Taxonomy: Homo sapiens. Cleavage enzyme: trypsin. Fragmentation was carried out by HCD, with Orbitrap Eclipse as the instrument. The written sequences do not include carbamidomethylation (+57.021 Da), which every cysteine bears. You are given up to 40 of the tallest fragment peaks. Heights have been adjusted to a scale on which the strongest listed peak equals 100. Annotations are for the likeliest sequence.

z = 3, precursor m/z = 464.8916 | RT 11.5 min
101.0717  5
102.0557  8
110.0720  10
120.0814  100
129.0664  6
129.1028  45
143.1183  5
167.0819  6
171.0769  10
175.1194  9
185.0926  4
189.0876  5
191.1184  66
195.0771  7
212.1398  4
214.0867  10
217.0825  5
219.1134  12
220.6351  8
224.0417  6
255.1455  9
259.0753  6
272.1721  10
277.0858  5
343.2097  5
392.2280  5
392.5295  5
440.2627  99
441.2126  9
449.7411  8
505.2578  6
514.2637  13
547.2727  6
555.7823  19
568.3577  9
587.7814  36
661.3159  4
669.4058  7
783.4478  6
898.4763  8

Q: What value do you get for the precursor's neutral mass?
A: 1391.653 Da, obtained as 3 × (m/z − 1.00728).

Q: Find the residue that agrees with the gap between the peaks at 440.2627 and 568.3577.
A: Here the gap is 128.0950, a match for lysine (K) with its residue mass of 128.0950.

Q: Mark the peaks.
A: 102.0557 imm. E, 120.0814 imm. F, 175.1194 y1, 191.1184 a2, 219.1134 b2, 220.6351 y4(2+), 255.1455 y2-NH3, 259.0753 int(M(ox)E-H2O), 272.1721 y2, 277.0858 int(M(ox)E), 343.2097 y3, 392.2280 y7(2+), 440.2627 y4, 441.2126 y11(3+), 449.7411 y8(2+), 505.2578 y9-H2O(2+), 514.2637 y9(2+), 555.7823 y10-CH4SO(2+), 568.3577 y5, 587.7814 y10(2+), 661.3159 y11(2+), 669.4058 y6, 783.4478 y7, 898.4763 y8

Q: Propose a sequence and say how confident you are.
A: AFM(ox)EDNTKPAPR 0.99